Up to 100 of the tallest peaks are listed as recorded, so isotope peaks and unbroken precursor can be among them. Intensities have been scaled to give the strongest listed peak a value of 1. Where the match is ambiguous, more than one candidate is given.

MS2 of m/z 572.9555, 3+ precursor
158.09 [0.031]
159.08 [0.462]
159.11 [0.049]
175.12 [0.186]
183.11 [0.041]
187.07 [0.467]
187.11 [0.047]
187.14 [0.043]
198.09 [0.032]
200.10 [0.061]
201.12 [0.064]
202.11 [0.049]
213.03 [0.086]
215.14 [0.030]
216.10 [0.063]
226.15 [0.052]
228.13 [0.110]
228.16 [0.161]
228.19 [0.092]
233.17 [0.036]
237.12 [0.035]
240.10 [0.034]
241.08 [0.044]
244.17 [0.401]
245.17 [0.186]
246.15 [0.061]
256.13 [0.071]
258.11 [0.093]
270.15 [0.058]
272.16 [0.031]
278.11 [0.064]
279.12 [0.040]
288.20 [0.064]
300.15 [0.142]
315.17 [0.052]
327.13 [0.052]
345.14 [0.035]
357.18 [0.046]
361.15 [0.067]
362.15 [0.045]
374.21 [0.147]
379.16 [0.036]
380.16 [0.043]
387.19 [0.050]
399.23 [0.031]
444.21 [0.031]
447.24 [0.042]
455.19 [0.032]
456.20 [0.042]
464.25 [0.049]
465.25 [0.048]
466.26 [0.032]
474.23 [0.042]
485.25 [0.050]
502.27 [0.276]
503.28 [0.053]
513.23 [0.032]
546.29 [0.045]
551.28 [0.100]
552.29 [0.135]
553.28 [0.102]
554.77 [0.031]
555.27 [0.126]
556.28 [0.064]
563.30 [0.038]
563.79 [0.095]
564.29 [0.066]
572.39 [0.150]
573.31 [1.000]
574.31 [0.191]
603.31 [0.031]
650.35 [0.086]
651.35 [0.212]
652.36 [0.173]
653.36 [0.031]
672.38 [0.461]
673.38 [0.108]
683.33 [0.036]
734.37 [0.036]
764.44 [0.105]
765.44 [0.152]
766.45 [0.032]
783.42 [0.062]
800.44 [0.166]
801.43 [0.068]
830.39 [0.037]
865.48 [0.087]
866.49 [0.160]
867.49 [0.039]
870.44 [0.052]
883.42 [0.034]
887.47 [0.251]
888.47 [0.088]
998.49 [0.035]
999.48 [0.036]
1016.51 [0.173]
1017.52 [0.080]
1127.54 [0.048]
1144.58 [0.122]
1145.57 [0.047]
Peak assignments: {"175.12": "y1", "246.15": "y2", "374.21": "y3", "502.27": "y4", "672.38": "y6", "800.44": "y7", "887.47": "y8", "1016.51": "y9", "1144.58": "y10", "187.07": "b2", "300.15": "b3", "387.19": "b4", "830.39": "b8", "158.09": "y1-NH3", "357.18": "y3-NH3", "485.25": "y4-NH3", "556.28": "y5-NH3", "783.42": "y7-NH3", "870.44": "y8-NH3", "998.49": "y9-H2O", "999.48": "y9-NH3", "563.79": "y10-H2O(2+)", "456.20": "b5-H2O", "555.27": "b6-H2O", "683.33": "b7-H2O", "159.08": "a2", "272.16": "a3", "159.11": "internal SV-CO", "183.11": "internal LS-H2O", "187.11": "internal SV", "198.09": "internal SQ-H2O", "200.10": "internal AQ", "201.12": "internal LS", "216.10": "internal SQ", "228.13": "internal VQ", "240.10": "internal QE-H2O", "258.11": "internal QE", "315.17": "internal SVQ", "327.13": "internal QES-H2O", "345.14": "internal QES", "503.28": "y4 isotope", "564.29": "y10-H2O(2+) isotope", "673.38": "y6 isotope", "888.47": "y8 isotope", "1017.52": "y9 isotope", "1145.57": "y10 isotope"}
Top candidate: DALSSVQESQVAQQAR (prob. 0.99)
Molecular formula: C69H117N23O28
Calculated mass: 1715.8438 Da
Intensity explained: 49%
Backbone bonds with an ion: 12 of 15
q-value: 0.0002
Residues the ladder does not order: D1-A2, S5-V6, V11-A12

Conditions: The sample derives from Homo sapiens. The protease used was trypsin. Fragmentation mode: HCD.